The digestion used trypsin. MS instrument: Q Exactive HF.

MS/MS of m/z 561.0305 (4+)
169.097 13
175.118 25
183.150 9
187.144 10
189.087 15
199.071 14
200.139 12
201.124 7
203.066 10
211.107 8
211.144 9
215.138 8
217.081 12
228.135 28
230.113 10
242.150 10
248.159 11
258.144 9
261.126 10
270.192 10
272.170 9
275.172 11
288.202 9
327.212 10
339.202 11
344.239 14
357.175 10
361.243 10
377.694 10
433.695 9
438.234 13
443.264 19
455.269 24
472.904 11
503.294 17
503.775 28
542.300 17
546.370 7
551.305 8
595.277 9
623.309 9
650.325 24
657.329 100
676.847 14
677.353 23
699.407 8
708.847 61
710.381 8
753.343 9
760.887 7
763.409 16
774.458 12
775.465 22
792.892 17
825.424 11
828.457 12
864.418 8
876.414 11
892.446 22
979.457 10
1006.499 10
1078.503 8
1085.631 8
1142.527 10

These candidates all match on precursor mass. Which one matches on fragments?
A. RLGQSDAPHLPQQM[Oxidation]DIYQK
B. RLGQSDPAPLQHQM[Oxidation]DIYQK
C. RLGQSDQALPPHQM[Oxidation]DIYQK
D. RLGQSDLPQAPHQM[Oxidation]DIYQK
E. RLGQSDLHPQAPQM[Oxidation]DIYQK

Selected: B, RLGQSDPAPLQHQM[Oxidation]DIYQK. b and y ions that find a matching peak: 11 for A, 13 for B, 9 for C, 9 for D and 8 for E.

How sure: 0.98
Peak labels: 657.329 = b6, 708.847 = y11(2+), 455.269 = b4, 677.353 = y11-CH4SO(2+) 13C, 542.300 = b5, 792.892 = y13(2+), 676.847 = y11-CH4SO(2+), 438.234 = y3, 825.424 = b8, 472.904 = y11(3+), 339.202 = internal-PLQ, 275.172 = y2, 327.212 = b3, 377.694 = b7(2+), 270.192 = b2, 595.277 = y9-NH3(2+), 258.144 = y2-NH3, 1078.503 = y8, 211.107 = y3-NH3(2+)